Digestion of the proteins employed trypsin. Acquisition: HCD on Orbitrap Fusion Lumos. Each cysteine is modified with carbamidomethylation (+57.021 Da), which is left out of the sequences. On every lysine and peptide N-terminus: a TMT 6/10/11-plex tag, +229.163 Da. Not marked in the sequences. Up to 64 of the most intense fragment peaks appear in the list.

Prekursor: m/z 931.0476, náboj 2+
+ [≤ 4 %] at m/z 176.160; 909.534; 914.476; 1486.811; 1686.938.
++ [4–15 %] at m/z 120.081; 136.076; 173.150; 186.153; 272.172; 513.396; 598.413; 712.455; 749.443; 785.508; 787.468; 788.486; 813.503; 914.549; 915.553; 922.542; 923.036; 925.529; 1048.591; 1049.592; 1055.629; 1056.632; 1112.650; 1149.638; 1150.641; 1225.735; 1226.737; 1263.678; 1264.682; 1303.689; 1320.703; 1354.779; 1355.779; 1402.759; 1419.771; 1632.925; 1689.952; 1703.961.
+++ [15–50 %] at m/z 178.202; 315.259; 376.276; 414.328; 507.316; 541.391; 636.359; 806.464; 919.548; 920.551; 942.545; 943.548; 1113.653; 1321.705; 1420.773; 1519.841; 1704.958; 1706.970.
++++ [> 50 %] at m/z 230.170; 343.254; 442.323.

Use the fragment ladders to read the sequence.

Precursor record: m/z 931.0476 | charge 2+ | neutral mass 1860.081 Da.

From a start of water plus a proton (19.018), the y ions read from the C-terminal end:
y1 376.276: +357.258 = K(+229.16)
y2 507.316: +131.040 = M
y3 636.359: +129.043 = E
y4 749.443: +113.084 = L/I
y5 806.464: +57.021 = G
y6 919.548: +113.084 = L/I
y7 1048.591: +129.043 = E
y8 1149.638: +101.047 = T
y9 1263.678: +114.040 = N
y10 1320.703: +57.025 = G
y11 1419.771: +99.068 = V
From the final y ion to the full peptide (MH+): 441.32 = maybe L/I + V, after taking off the terminal +229.16; order not shown

b series, N-terminal end first, starting from the mass of a proton (1.007):
b1 343.254: +342.247 = L/I with the terminal +229.16
b2 442.323: +99.069 = V
b3 541.391: +99.068 = V
b4 598.413: +57.022 = G
b5 712.455: +114.042 = N
b6 813.503: +101.048 = T
b7 942.545: +129.042 = E
b8 1055.629: +113.084 = L/I
b9 1112.650: +57.021 = G
b10 1225.735: +113.085 = L/I
b11 1354.779: +129.044 = E
Subtracting water and the last b ion from MH+: 488.30 = maybe K(+229.16) + M; order not shown

Peptide matched to the spectrum: LVVGNTEIGIEMK, computed mass 1860.080 Da. The ladders do not distinguish L from I.

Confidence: 99%
Fragment annotation: 230.170 tag ion; 315.259 a1; 343.254 b1; 376.276 y1; 414.328 a2; 442.323 b2; 507.316 y2; 513.396 a3; 541.391 b3; 598.413 b4; 636.359 y3; 712.455 b5; 749.443 y4; 785.508 a6; 806.464 y5; 813.503 b6; 914.549 a7; 915.553 a7 iso1; 919.548 y6; 920.551 y6 iso1; 922.542 p-NH3++; 923.036 p-NH3++ iso1; 942.545 b7; 943.548 b7 iso1; 1048.591 y7; 1049.592 y7 iso1; 1055.629 b8; 1112.650 b9; 1149.638 y8; 1150.641 y8 iso1; 1225.735 b10; 1263.678 y9; 1320.703 y10; 1354.779 b11; 1419.771 y11